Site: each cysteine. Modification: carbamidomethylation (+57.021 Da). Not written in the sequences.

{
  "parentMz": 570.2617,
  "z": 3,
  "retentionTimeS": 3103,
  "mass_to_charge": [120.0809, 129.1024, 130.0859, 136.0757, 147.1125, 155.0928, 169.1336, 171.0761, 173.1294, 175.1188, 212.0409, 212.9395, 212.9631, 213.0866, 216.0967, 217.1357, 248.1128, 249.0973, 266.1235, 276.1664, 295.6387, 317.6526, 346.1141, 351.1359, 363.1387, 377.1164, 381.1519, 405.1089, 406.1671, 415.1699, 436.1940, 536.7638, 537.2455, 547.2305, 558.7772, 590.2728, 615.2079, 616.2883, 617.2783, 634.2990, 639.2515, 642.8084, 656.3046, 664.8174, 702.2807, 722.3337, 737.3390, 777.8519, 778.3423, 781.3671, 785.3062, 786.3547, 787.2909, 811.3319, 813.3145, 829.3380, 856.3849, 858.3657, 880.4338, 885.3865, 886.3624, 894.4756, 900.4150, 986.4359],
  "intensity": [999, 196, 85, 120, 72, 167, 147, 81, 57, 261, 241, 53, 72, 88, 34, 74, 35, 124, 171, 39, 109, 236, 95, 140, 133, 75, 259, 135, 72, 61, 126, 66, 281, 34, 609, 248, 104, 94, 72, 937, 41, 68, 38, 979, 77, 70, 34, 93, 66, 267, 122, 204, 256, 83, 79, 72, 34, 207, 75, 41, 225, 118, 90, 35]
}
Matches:
  HQDPDITVFPTCTR, carrying a sodium ion in place of a proton (+21.982 Da) at an undetermined site	fairly high, 90%
From protein: Platelet-derived growth factor (PDGF) family profile domain-containing protein (DPMN_116218, A0A9D4QTC7); Measured neutral mass: 1707.763 Da
Marked peaks: 120.0809: Imm-F; 175.1188: y(1)+; 213.0866: int DP; 248.1128: b(2)-H2O+; 249.0973: b(2)-NH3+; 266.1235: b(2)+; 276.1664: y(2)+; 317.6526: y(5)++; 363.1387: b(3)-H2O+; 381.1519: b(3)+; 406.1671: b(7)-H2O++; 415.1699: b(7)++; 436.1940: y(3)+; 537.2455: y(4)+; 615.2079: b(5)+; 616.2883: y(10)++; 617.2783: y(5)-NH3+; 634.2990: y(5)+; 656.3046: y(11)-NH3++; 664.8174: y(11)++; 722.3337: y(12)++; 777.8519: y(13)-NH3++; 781.3671: y(6)+; 786.3547: y(13)++; 811.3319: b(7)-H2O+; 829.3380: b(7)+; 880.4338: y(7)+

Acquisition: Derived from Dreissena polymorpha. The proteins had been digested by trypsin. Acquisition instrument: Q Exactive HF.